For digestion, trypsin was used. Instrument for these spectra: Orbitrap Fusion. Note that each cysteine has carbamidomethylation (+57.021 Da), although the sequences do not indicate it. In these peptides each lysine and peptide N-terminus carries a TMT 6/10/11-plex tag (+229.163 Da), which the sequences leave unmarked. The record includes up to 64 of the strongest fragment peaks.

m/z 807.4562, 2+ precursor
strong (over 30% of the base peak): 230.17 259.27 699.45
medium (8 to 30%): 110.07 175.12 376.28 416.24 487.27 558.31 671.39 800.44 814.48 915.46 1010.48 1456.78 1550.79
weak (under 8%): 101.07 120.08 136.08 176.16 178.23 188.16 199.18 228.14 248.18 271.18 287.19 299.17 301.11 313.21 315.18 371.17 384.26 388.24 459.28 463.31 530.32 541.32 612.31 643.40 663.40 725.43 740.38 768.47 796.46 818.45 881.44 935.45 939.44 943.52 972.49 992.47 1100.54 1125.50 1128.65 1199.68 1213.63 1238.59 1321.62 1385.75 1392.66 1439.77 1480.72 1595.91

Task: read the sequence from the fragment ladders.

The precursor ion (m/z 807.4562, charge 2+) has a neutral mass of 1612.898 Da.

Starting from water plus a proton (19.018), the y series reads from the C-terminus:
y1 175.12: +156.10 = R
y 699.45: +524.33 = residues left unassigned
y 814.48: +115.03 = a gap consistent with D
y 943.52: +129.04 = E
The whole peptide (MH+) lies 670.39 above the last y ion, matching residues left unassigned

Beginning at a proton (1.007), read the b ions from the N-terminus:
b1 287.19: +286.18 = G with the terminal +229.16
b2 416.24: +129.05 = E
b3 487.27: +71.03 = A
b4 558.31: +71.04 = A
b5 671.39: +113.08 = L/I
b6 800.44: +129.05 = E
b7 915.46: +115.02 = a gap consistent with D
b8 972.49: +57.03 = G
b9 1100.54: +128.05 = Q
b10 1213.63: +113.09 = L/I
MH+ less water exceeds the last b ion by 382.26, corresponding to residues left unassigned

Between the cleavages of b 1213.63 and y 175.12, by the precursor mass: 226.16 = a gap consistent with L/I + L/I

Sequence with mass gaps: GEAALE{115.02}GQL{226.16}R. Read L as L or I.

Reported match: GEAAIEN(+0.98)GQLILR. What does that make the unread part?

115.02 = N(+0.98) (calculated 115.027)
226.16 = IL (calculated 226.168)
Peptide mass: 1612.899 Da (calculated).

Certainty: 99%
Ion assignments:
y_1	175.12
y_6	699.45
y_7	814.48
y_8	943.52
b_1	287.19
b_2	416.24
b_3	487.27
b_4	558.31
b_5	671.39
b_6	800.44
b_7	915.46
b_8	972.49
b_9	1100.54
b_10	1213.63
y_2-NH3	271.18
y_3-NH3	384.26
a_2	388.24
a_3	459.28
a_4	530.32
a_5	643.40
internal-GQL	299.17
internal-N(+0.98)GQ	301.11
Imm-Q	101.07
whole tag	230.17